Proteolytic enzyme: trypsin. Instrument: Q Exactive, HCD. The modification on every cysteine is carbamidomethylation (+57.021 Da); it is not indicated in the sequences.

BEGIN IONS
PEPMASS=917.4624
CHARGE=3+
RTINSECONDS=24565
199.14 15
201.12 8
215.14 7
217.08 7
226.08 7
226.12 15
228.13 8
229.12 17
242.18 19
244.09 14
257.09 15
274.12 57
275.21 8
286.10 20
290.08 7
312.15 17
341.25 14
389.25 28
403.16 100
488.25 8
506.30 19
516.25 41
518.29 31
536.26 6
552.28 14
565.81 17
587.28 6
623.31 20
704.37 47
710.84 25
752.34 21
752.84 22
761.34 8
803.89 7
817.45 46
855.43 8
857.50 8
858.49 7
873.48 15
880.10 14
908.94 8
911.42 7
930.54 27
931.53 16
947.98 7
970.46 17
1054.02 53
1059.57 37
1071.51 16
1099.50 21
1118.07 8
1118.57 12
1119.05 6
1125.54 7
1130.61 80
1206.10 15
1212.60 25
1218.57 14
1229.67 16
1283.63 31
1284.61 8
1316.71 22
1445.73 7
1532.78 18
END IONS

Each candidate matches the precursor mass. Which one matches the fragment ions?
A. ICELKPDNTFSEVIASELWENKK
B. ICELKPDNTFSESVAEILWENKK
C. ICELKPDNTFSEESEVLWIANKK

Pick B, ICELKPDNTFSESVAEILWENKK.

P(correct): 0.99
Interpreted peaks:
217.08: int. SE
226.08: int. EN-18
242.18: int. LK
244.09: int. EN
274.12: b2
275.21: y2
290.08: int. CE
389.25: y3
403.16: b3
488.25: a4
516.25: b4
518.29: y4
536.26: b9(2+)
565.81: y9(2+)
704.37: y5
752.34: b13-18(2+)
752.84: b13-17(2+)
761.34: b13(2+)
817.45: y6
930.54: y7
947.98: y16(2+)
970.46: b8
1054.02: y18(2+)
1059.57: y8
1071.51: b9
1118.07: y19(2+)
1118.57: y19(2+) 13C
1130.61: y9
1218.57: b10
1229.67: y10
1316.71: y11
1532.78: y13
Another precursor seems to contribute: IDSVHALEDFSDAFLR [z=2] - b2 229.12, y4 506.30, b6 623.31, y7 855.43, y9 1099.50